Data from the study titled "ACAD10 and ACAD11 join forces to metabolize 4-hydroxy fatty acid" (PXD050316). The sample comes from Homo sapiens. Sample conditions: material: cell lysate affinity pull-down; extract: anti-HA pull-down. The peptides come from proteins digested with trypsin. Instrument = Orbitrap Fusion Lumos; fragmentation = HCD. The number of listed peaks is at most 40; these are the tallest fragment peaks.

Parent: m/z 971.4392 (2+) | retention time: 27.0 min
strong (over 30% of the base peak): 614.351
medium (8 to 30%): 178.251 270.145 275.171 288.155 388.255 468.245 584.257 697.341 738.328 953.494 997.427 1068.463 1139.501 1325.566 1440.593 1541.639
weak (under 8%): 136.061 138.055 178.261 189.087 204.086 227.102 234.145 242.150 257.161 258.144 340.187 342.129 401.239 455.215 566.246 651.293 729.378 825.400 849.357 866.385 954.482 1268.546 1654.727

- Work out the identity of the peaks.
  234.145: y2 +SK, 651.293: y6, 738.328: y7 +S, 866.385: y8 +Q, 997.427: y9 +M, 1068.463: y10 +A, 1139.501: y11 +A, 1268.546: y12 +E, 1325.566: y13 +G, 1440.593: y14 +N(deam), 1541.639: y15 +T, 1654.727: y16 +L, 189.087: b2 +ST, 288.155: b3 +V, 401.239: b4 +L, 849.357: y8-NH3, 270.145: b3-H2O

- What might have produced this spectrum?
  - STVLTN(deam)GEAAMQSSNSESK, probability 99%

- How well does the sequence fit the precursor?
  m/z calculated: 971.4389. Resulting error: +0.3 ppm.

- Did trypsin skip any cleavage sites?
  There are none.

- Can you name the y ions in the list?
  y2, y6, y7, y8, y9, y10, y11, y12, y13, y14, y15 and y16.